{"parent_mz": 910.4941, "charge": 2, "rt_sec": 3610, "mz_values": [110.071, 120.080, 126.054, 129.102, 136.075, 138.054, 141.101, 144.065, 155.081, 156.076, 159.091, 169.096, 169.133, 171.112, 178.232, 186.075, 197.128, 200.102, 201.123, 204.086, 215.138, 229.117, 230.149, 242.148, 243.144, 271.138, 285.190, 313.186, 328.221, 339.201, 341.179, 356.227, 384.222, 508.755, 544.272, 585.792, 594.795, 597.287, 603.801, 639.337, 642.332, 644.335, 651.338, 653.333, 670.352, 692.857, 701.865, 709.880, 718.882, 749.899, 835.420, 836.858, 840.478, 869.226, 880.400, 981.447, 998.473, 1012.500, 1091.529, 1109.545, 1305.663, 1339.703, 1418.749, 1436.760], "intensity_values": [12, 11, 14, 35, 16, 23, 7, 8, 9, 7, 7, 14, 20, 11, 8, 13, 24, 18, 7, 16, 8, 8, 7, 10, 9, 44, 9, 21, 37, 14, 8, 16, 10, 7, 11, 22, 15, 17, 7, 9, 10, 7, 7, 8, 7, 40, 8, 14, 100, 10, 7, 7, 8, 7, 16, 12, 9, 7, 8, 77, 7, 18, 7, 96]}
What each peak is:
ion	m/z
y3 +PVL	328.221
y8	840.478
y13	1339.703
y13²⁺	670.352
y14 +P	1436.760
y14²⁺	718.882
b4	313.186
b5 +A	384.222
y14-H2O	1418.749
y14-H2O²⁺	709.880
a4	285.190
a5	356.227
int(AIG)	242.148
int(IGAP)	339.201
int(PPTATE)	597.287
Rank 1: AAIGAPPTATEGPETKPVL
Assignment confidence: good
Calculated mass: 1818.9727 Da
Share of listed intensity explained: 36%
Protein match: Transcription intermediary factor 1-beta (TRIM28, Q13263)
Location: 560-578

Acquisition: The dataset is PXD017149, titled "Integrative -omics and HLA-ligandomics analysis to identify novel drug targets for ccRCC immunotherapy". Organism of origin: Homo sapiens. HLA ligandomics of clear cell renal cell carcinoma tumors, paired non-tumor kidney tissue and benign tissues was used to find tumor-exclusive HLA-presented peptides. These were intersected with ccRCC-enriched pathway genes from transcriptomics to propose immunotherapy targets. Experimental condition: material: tumor tissue; clinical group: clear cell renal cell carcinoma; extract: HLA class II peptides (Tü39 and L243 immunoprecipitation). There was no protease digestion in this experiment. Run on LTQ Orbitrap, fragmented with HCD.